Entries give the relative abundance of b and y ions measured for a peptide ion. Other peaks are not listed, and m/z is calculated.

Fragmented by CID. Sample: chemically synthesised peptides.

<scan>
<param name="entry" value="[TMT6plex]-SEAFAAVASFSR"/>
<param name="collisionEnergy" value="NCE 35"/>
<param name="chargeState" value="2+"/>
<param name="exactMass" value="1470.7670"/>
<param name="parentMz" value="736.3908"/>
<moz>806.425 664.350 1026.537 446.245 905.493 808.431 955.500 517.282 976.530 1155.579 666.357 567.289 317.202 1063.562 1297.663 496.251 404.719 409.219 262.151 478.253 1210.631</moz>
<I>100 81 75 58 58 50 46 39 36 30 24 23 18 18 16 12 4 3 2 2 1</I>
<ann>"b6" "b4" "y10" "b2" "b7" "y8" "y9" "b3" "b8" "y11" "y6" "y5" "b1" "b9" "b11" "y4" "y8(2+)" "y3" "y2" "y9(2+)" "b10"</ann>
</scan>

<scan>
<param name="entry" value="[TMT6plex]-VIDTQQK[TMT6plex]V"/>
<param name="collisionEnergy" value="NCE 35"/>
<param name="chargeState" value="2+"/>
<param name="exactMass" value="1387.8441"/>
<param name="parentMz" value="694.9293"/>
<moz>557.350 832.509 1060.620 636.390 947.536 329.239 442.323 475.344 603.403 786.456 914.514 731.461 658.397</moz>
<I>100 94 44 35 29 27 16 13 12 10 10 8 7</I>
<ann>"b3" "y5" "y7" "b7(2+)" "y6" "b1" "b2" "y2" "y3" "b5" "b6" "y4" "b4"</ann>
</scan>

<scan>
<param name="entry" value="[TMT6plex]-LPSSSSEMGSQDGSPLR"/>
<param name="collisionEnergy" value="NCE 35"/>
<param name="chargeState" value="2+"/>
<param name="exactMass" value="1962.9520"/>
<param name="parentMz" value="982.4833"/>
<moz>1621.712 529.309 1435.657 343.254 917.478 1047.489 916.448 811.360 1048.518 1350.595 1437.627 1263.563 1579.711 527.339 701.403 772.395 859.427 644.336 1105.540 1176.531 1320.630 1492.679 1789.848 385.256 614.371 788.435 1192.572 1524.659 472.288 440.307 719.317</moz>
<I>100 68 59 29 25 22 17 16 15 8 8 7 7 5 5 5 5 4 4 4 4 4 4 3 3 3 3 3 2 1 1</I>
<ann>"y16" "y5" "b12" "b1" "b7" "y10" "y9" "y16(2+)" "b8" "y13" "y14" "y12" "b14" "b3" "b5" "y7" "y8" "y6" "b9" "y11" "b11" "b13" "b16" "y3" "b4" "b6" "b10" "y15" "y4" "b2" "y14(2+)"</ann>
</scan>

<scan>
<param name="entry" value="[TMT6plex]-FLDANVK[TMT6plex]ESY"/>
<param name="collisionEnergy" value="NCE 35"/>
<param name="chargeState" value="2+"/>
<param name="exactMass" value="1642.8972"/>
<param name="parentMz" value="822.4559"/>
<moz>1039.562 605.350 790.430 688.403 731.919 1154.589 623.882 377.239 490.323 755.414 1267.673 889.498 968.525 676.387 854.482 634.340</moz>
<I>100 99 51 43 34 21 18 14 12 12 10 7 7 6 4 1</I>
<ann>"y7" "b3" "b5" "b8(2+)" "b9(2+)" "y8" "b7(2+)" "b1" "b2" "y4" "y9" "b6" "y6" "b4" "y5" "y9(2+)"</ann>
</scan>

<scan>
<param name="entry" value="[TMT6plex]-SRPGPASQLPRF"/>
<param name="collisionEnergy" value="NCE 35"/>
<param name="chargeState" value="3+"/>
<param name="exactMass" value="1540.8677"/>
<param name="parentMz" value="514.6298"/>
<moz>562.325 473.303 505.783 610.851 419.240 747.415 237.155 458.256 532.324 660.383 441.753 818.452</moz>
<I>100 57 57 43 29 29 14 14 14 14 7 7</I>
<ann>"b9(2+)" "b2" "b8(2+)" "b10(2+)" "y3" "y6" "b2(2+)" "y8(2+)" "y4" "y5" "b7(2+)" "y7"</ann>
</scan>

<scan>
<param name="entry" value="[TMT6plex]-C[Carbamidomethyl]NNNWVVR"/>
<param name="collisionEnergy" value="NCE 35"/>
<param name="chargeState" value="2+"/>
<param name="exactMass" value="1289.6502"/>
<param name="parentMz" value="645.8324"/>
<moz>1017.477 732.330 1116.546 918.409 901.464 390.201 451.236 618.287 559.335 787.421 504.244 673.378 373.256 274.187</moz>
<I>100 88 85 77 54 28 25 24 22 20 17 14 11 8</I>
<ann>"b6" "b4" "b7" "b5" "y7" "b1" "y7(2+)" "b3" "y4" "y6" "b2" "y5" "y3" "y2"</ann>
</scan>

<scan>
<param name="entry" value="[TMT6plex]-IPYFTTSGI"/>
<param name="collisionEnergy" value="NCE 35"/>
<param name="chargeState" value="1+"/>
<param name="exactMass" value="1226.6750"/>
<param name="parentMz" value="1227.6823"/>
<moz>885.435 1039.566 1096.588 851.486 750.439 952.534 603.370 625.319 478.251 343.254 440.307</moz>
<I>100 39 39 29 28 27 14 6 3 2 1</I>
<ann>"y8" "b7" "b8" "b5" "b4" "b6" "b3" "y6" "y5" "b1" "b2"</ann>
</scan>

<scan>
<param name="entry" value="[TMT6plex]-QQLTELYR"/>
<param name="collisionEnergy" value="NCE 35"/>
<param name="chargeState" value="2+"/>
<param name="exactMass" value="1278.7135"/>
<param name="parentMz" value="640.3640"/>
<moz>829.462 451.266 942.546 922.499 1105.609 358.229 486.287 599.371 794.441 681.357 700.419 580.309 338.182</moz>
<I>100 74 69 38 36 28 27 25 20 18 18 7 5</I>
<ann>"b5" "y3" "b6" "y7" "b7" "b1" "b2" "b3" "y6" "y5" "b4" "y4" "y2"</ann>
</scan>

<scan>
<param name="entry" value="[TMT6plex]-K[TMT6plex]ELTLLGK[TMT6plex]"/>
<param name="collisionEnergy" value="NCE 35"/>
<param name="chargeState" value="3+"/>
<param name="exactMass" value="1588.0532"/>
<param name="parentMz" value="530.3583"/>
<moz>716.471 465.805 433.297 578.889 358.739 546.381 415.281 522.347 760.513 659.465 376.276 607.400 873.597 294.218 1002.640 501.823 587.428 829.555 930.602 1043.687 1156.771 188.642</moz>
<I>100 90 78 72 51 50 35 33 25 24 11 10 9 6 4 3 3 3 3 3 2 1</I>
<ann>"b2" "b4(2+)" "y2" "b6(2+)" "b2(2+)" "y3" "b3(2+)" "b5(2+)" "y5" "y4" "y1" "b7(2+)" "y6" "b1(2+)" "y7" "y7(2+)" "b1" "b3" "b4" "b5" "b6" "y1(2+)"</ann>
</scan>

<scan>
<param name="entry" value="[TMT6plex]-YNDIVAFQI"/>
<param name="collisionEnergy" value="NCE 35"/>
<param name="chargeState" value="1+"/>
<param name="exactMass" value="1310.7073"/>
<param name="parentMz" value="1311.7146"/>
<moz>905.493 1180.620 1052.561 622.303 834.456 735.387 507.276 393.234</moz>
<I>100 100 99 90 90 57 6 2</I>
<ann>"b6" "b8" "b7" "b3" "b5" "b4" "b2" "b1"</ann>
</scan>

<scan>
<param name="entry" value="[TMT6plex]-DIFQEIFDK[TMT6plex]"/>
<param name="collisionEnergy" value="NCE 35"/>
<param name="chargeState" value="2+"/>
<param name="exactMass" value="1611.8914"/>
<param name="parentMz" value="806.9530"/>
<moz>376.276 1237.630 862.451 345.197 751.455 638.371 1155.625 975.535 733.408 458.281 605.350 880.498 1008.556 1268.709 491.303 1122.603 578.316</moz>
<I>100 88 70 48 45 43 41 39 34 31 29 27 21 18 16 15 2</I>
<ann>"y1" "b8" "b5" "b1" "y4" "y3" "y7" "b6" "b4" "b2" "b3" "y5" "y6" "y8" "y2" "b7" "y7(2+)"</ann>
</scan>

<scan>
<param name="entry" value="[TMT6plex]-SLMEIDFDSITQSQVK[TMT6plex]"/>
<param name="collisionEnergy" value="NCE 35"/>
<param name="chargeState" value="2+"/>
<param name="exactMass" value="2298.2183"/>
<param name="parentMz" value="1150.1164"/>
<moz>918.480 1119.657 690.435 919.541 1180.576 1381.752 1496.779 430.286 803.453 1609.798 1234.684 561.327 1065.549 376.276 691.380 1267.608 1380.692 475.344 818.493 1032.625 1738.906 1923.957 603.403 1869.947 1481.740 1824.889 1696.830 560.332 1983.031 992.019</moz>
<I>100 87 78 73 71 68 33 27 25 23 21 20 20 18 17 15 15 11 11 10 10 10 8 7 6 6 3 2 2 1</I>
<ann>"b6" "y8" "y4" "y6" "b8" "y10" "y11" "b2" "b5" "b12" "y9" "b3" "b7" "y1" "y10(2+)" "b9" "b10" "y2" "y5" "y7" "y13" "b15" "y3" "y14" "b11" "b14" "b13" "y8(2+)" "y15" "y15(2+)"</ann>
</scan>

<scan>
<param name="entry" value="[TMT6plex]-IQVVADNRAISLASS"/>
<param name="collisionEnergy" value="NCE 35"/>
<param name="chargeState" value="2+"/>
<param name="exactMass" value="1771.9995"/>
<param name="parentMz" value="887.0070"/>
<moz>918.500 855.514 790.970 834.486 755.451 471.313 669.450 570.381 1203.633 698.909 1104.564 1430.760 655.393 740.487 343.254 1302.701 1033.527 563.333 598.851 1309.779 602.320 804.457 969.557 1125.658 1196.695 1396.811</moz>
<I>100 98 52 36 27 21 18 17 16 14 14 14 12 12 10 8 6 5 5 5 2 2 2 1 1 1</I>
<ann>"y9" "b6" "b13(2+)" "b14(2+)" "b12(2+)" "b2" "b4" "b3" "y12" "b11(2+)" "y11" "y14" "b10(2+)" "b5" "b1" "y13" "y10" "b8(2+)" "b9(2+)" "b10" "y12(2+)" "y8" "b7" "b8" "b9" "b11"</ann>
</scan>